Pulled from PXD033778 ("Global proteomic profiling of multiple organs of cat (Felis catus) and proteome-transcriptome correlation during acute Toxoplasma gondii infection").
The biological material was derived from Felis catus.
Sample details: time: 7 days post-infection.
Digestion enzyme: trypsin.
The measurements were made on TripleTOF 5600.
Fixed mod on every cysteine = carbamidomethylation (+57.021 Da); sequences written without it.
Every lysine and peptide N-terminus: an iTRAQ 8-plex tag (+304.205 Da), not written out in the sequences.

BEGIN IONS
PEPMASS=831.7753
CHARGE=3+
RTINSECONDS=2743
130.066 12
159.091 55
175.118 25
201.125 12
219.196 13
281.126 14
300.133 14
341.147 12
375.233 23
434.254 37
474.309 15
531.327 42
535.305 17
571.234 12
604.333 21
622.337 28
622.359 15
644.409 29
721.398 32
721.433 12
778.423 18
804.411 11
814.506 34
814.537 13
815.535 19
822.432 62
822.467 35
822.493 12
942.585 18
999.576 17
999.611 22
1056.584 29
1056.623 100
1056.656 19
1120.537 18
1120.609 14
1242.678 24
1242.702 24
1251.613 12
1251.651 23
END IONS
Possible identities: {"ETSVTPSNMWGGQGLLGVSIR": "99%"}
Modifications: only the fixed ones
Error: +1.6 ppm
Share of listed intensity explained: 62%
Backbone bonds with an ion: 15 of 20
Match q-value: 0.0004
Protein: PDZ GRASP-type domain-containing protein (GORASP2, A0ABI7YVC2)
Location: 81-101
Organism: Felis catus
Observed mass: 2492.304 Da
Residues the ladder does not order: P6-M9, G14-L15, S19-I20
Assignments: y11 = 1056.623, W immonium = 159.091, y5 = 531.327, b1 = 434.254, b5 = 822.467, y8 = 814.506, b4 = 721.398, y6 = 644.409, b3 = 622.337, y1 = 175.118, y12 = 1242.702, y3 = 375.233, y10 = 999.611, b3-H2O = 604.333, y9 = 942.585, b2 = 535.305, y4 = 474.309, internal-GGQG = 300.133, b9 = 1251.613, internal-VT = 201.125